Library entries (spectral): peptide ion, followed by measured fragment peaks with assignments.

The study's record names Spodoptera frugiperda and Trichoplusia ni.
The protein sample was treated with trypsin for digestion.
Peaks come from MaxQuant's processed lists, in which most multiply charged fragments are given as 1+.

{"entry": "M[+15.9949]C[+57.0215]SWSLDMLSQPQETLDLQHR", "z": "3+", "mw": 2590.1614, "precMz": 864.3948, "mzs": [110.07, 115.09, 120.08, 129.10, 130.09, 136.08, 143.12, 147.11, 157.13, 159.09, 165.07, 169.10, 171.08, 171.11, 175.12, 183.11, 183.15, 185.13, 185.16, 186.09, 187.11, 197.13, 198.09, 198.12, 199.18, 201.12, 202.08, 211.14, 212.10, 213.09, 215.14, 216.10, 217.14, 219.08, 219.11, 226.12, 228.13, 229.12, 240.13, 244.07, 247.07, 268.17, 272.17, 286.18, 288.20, 298.14, 303.21, 308.07, 312.18, 316.15, 326.14, 330.11, 339.20, 355.16, 357.21, 360.16, 377.09, 395.10, 425.22, 429.18, 435.15, 436.19, 440.24, 443.19, 447.19, 546.23, 547.22, 553.32, 554.31, 564.25, 571.32, 601.31, 629.32, 668.35, 673.85, 674.34, 684.41, 727.30, 781.43, 798.34, 882.48, 896.32, 911.43, 917.48, 1011.52, 1031.52, 1058.50, 1121.56, 1130.58, 1139.58, 1187.54, 1202.59, 1219.60, 1236.63, 1244.61, 1258.58, 1329.62, 1430.65, 1451.73, 1452.72], "intensities": [103, 75, 443, 208, 78, 400, 145, 156, 118, 66, 214, 40, 61, 102, 261, 47, 38, 225, 71, 48, 78, 54, 37, 41, 43, 92, 64, 51, 43, 50, 85, 69, 37, 120, 109, 190, 58, 76, 39, 40, 140, 106, 68, 67, 74, 63, 90, 267, 153, 95, 63, 127, 97, 104, 63, 59, 44, 111, 63, 40, 43, 173, 69, 91, 48, 46, 45, 202, 71, 94, 456, 47, 39, 134, 50, 41, 71, 142, 96, 172, 167, 139, 104, 92, 201, 60, 136, 67, 40, 70, 102, 42, 59, 999, 52, 129, 80, 48, 52, 51], "assignment": ["imm(H)", "", "", "", "", "", "", "", "", "imm(W)", "", "", "", "", "y1", "", "", "", "", "", "", "", "", "", "", "", "", "", "", "", "", "", "", "", "", "", "", "", "", "b2-CH4SO", "", "", "", "", "", "internal-SLD-H2O", "", "b2", "y2", "internal-SLD", "", "", "", "internal-PQE", "", "internal-LDM", "b3-H2O", "b3", "", "", "", "", "y3", "", "internal-SLDM", "", "", "y4", "", "", "", "", "", "y5", "y11-H2O^2", "y11-NH3^2", "", "", "y6", "", "y7", "b7", "", "", "y8", "", "", "", "", "y9", "", "", "y10-NH3", "y10", "", "", "", "", "y12", ""]}
Certainty: 99%